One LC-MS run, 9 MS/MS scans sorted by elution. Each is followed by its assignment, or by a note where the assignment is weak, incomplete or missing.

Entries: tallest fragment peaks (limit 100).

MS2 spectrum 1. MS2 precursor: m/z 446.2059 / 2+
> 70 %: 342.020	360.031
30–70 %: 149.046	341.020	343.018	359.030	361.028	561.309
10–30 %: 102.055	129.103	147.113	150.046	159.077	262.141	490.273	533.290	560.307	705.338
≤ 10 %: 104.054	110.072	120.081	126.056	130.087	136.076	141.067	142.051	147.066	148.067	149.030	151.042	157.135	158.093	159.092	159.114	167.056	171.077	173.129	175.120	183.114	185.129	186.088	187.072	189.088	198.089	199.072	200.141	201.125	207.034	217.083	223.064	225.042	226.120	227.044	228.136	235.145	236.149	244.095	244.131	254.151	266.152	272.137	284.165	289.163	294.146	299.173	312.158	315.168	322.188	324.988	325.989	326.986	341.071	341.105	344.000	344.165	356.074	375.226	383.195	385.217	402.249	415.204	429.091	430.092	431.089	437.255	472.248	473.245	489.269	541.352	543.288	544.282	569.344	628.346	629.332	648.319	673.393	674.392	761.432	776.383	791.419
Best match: N[Deamidated]AGDMINR
Est. probability: 0.90
Precursor mass error: +6.3 ppm; Protein's organism: Saccharomyces cerevisiae; Measured neutral mass: 890.397 Da
Fragment ions:
- 175.12: y1
- 289.16: y2
- 402.25: y3
- 533.29: y4
- 648.32: y5
- 705.34: y6
- 776.38: y7
- 187.07: b2
- 244.10: b3
- 158.09: y1-NH3
- 272.14: y2-NH3
- 385.22: y3-NH3
- 344.17: y6-H2O^2+
- 159.08: a2
- 104.05: imm. M

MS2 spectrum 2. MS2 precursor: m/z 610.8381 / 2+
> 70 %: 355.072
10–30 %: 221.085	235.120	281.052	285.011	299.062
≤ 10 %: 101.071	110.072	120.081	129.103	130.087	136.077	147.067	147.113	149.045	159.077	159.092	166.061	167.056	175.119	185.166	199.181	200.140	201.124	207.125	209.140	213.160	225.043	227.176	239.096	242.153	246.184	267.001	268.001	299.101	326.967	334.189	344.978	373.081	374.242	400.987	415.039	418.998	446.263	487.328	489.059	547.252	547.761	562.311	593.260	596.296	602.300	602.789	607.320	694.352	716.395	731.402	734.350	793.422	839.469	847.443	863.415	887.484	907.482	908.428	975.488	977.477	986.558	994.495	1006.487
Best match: PHVGDEVIQVK
Est. probability: 0.90
Precursor mass error: +4.6 ppm; Protein's organism: Saccharomyces cerevisiae; Measured neutral mass: 1219.662 Da
Fragment ions:
- 147.11: y1
- 246.18: y2
- 374.24: y3
- 487.33: y4
- 887.48: y8
- 986.56: y9
- 562.31: y10^2+
- 235.12: b2
- 334.19: b3
- 734.35: b7
- 847.44: b8
- 975.49: b9
- 129.10: y1-H2O
- 130.09: y1-NH3
- 207.13: a2
- 101.07: imm. Q
- 110.07: imm. H

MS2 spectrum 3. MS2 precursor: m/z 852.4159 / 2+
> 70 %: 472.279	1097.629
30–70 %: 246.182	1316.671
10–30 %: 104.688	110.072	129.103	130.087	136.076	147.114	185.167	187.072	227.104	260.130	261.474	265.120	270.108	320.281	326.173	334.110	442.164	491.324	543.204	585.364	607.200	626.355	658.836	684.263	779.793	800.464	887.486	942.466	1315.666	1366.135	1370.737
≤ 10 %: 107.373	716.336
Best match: DAM[Oxidation]N[Deamidated]GTPLSTNIPEVK
Est. probability: 0.90
Precursor mass error: +5.2 ppm; Protein's organism: Saccharomyces cerevisiae; Measured neutral mass: 1702.817 Da
Fragment ions:
- 147.11: y1
- 246.18: y2
- 472.28: y4
- 585.36: y5
- 800.46: y7
- 887.49: y8
- 1097.63: y10
- 1370.74: y13
- 187.07: b2
- 334.11: b3
- 607.20: b6
- 129.10: y1-H2O
- 130.09: y1-NH3
- 270.11: b3-CH4SO
- 543.20: b6-CH4SO
- 227.10: internal-PE
- 326.17: internal-PEV
- 626.36: internal-PLSTNI

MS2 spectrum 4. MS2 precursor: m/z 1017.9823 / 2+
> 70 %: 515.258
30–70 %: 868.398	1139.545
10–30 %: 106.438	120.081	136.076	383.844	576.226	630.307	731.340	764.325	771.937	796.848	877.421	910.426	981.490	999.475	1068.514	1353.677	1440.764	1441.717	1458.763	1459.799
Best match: EESFTSTIASLHTDPNER picked at isotope +1
Est. probability: 0.90
Protein's organism: Saccharomyces cerevisiae; Measured neutral mass: 2033.950 Da (M+1 peak)
Fragment ions:
- 515.26: y4
- 731.34: y6
- 868.40: y7
- 981.49: y8
- 1068.51: y9
- 1139.55: y10
- 1353.68: y12
- 576.23: b5-H2O
- 764.33: b7-H2O
- 120.08: imm. F

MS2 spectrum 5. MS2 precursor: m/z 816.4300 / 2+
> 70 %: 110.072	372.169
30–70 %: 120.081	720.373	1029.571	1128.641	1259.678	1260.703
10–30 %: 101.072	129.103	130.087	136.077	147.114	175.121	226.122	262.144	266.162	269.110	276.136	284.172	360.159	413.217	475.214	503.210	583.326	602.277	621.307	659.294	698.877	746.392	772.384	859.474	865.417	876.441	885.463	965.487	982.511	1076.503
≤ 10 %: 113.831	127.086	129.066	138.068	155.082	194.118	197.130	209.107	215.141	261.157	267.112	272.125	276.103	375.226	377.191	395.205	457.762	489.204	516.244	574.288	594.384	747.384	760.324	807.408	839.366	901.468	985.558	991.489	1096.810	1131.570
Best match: YAHMVGLLYGIEHK picked at isotope +1
Est. probability: 0.99
Protein's organism: Saccharomyces cerevisiae; Measured neutral mass: 1630.845 Da (M+1 peak)
Fragment ions:
- 147.11: y1
- 284.17: y2
- 413.22: y3
- 583.33: y5
- 746.39: y6
- 859.47: y7
- 1029.57: y9
- 1128.64: y10
- 1259.68: y11
- 698.88: y12^2+
- 372.17: b3
- 503.21: b4
- 602.28: b5
- 659.29: b6
- 772.38: b7
- 885.46: b8
- 129.10: y1-H2O
- 130.09: y1-NH3
- 266.16: y2-H2O
- 395.21: y3-H2O
- 475.21: a4
- 807.41: precursor-NH3^2+
- 267.11: internal-EH
- 269.11: internal-HM
- 110.07: imm. H
- 136.08: imm. Y

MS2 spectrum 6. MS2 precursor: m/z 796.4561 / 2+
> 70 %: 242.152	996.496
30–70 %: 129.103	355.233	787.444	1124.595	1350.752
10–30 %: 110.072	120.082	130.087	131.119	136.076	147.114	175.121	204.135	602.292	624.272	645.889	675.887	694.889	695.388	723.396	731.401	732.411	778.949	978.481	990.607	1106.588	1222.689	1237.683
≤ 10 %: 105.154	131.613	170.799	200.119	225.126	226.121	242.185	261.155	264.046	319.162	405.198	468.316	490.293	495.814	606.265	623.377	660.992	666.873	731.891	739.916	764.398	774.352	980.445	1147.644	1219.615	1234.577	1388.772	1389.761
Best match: none found
Measured neutral mass: 1590.898 Da

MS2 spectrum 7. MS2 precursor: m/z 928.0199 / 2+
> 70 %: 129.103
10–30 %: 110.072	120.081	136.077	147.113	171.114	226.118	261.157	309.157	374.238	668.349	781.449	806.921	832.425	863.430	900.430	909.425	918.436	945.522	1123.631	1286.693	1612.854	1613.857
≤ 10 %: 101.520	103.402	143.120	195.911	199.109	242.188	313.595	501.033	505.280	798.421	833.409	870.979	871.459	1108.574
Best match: LKPTQYTQLLYMLNK picked at isotope +1
Est. probability: 0.99
Protein's organism: Saccharomyces cerevisiae; Measured neutral mass: 1854.025 Da (M+1 peak)
Fragment ions:
- 147.11: y1
- 261.16: y2
- 374.24: y3
- 505.28: y4
- 668.35: y5
- 1123.63: y9
- 1286.69: y10
- 1612.85: y13
- 806.92: y13^2+
- 870.98: y14^2+
- 242.19: b2
- 129.10: y1-H2O
- 798.42: y13-NH3^2+
- 136.08: imm. Y
- 1613.86: y13 iso1

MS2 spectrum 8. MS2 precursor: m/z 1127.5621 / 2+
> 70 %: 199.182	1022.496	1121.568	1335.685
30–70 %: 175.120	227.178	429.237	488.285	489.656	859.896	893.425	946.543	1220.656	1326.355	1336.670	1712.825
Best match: IISDIDNFDVVENYQALER picked at isotope +1
Est. probability: 0.90
Protein's organism: Saccharomyces cerevisiae; Measured neutral mass: 2253.110 Da (M+1 peak)
Fragment ions:
- 175.12: y1
- 488.29: y4
- 1022.50: y8
- 1121.57: y9
- 227.18: b2
- 429.24: b4
- 199.18: a2

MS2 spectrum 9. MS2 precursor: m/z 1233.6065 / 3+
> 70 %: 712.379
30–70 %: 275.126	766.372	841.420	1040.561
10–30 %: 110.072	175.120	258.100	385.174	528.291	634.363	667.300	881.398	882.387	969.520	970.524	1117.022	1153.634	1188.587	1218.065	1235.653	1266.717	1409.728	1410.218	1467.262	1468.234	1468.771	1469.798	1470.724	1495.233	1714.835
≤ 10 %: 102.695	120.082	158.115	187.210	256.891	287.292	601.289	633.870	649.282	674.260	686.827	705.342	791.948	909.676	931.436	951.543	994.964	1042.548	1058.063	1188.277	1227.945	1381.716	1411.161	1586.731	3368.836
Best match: HHQTYVN[Deamidated]GFNTAVDQFQELSDLLAKEPSPANAR
Est. probability: 0.85
Alternative assignments: something unlisted (confidence 0.15)
Precursor mass error: +5.8 ppm; Protein's organism: Saccharomyces cerevisiae; Measured neutral mass: 3697.798 Da
Fragment ions:
- 175.12: y1
- 528.29: y5
- 712.38: y7
- 841.42: y8
- 969.52: y9
- 1040.56: y10
- 1153.63: y11
- 1266.72: y12
- 633.87: y12^2+
- 1468.77: y14
- 1409.73: y26^2+
- 275.13: b2
- 667.30: b5
- 766.37: b6
- 881.40: b7
- 994.96: b17^2+
- 385.17: b3-H2O
- 649.28: b5-H2O
- 1227.95: precursor-NH3^3+
- 110.07: imm. H
- 120.08: imm. F
- 970.52: y9 iso1
- 1410.22: y26^2+ iso1

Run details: Sample organism: Saccharomyces cerevisiae. Sample details: material: mitochondria; genotype: fmp40 deletion; method: Orbitrap Exploris 480, DDA positive mode. Proteolytic enzyme: trypsin. The fragments were produced by HCD.